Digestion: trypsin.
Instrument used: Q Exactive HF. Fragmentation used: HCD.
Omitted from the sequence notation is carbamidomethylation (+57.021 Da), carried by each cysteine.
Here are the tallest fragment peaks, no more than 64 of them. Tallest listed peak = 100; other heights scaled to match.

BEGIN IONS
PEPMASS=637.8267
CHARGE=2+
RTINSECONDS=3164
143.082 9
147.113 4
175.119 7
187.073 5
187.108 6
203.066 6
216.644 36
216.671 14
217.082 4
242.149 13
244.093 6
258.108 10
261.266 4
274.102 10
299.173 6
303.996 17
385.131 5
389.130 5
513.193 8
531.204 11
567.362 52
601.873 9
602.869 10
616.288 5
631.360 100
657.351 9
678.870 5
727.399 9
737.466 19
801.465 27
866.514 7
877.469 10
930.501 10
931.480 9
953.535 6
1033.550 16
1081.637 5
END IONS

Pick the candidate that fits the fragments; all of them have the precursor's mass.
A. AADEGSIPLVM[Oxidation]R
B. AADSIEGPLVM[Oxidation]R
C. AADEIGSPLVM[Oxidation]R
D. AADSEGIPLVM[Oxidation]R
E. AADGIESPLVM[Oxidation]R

D, which is AADSEGIPLVM[Oxidation]R. How many b and y ions match? 5 for A, 5 for B, 4 for C, 7 for D and 4 for E.

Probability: 0.99
Matched peaks: b2 at 143.08 | y1 at 175.12 | b3 at 258.11 | int(ADS) at 274.10 | int(DSEG) at 389.13 | b6-H2O at 513.19 | b6 at 531.20 | y5-CH4SO at 567.36 | y5 at 631.36 | y7-CH4SO at 737.47 | y7 at 801.47 | y8-CH4SO at 866.51 | y8 at 930.50 | y9-CH4SO at 953.54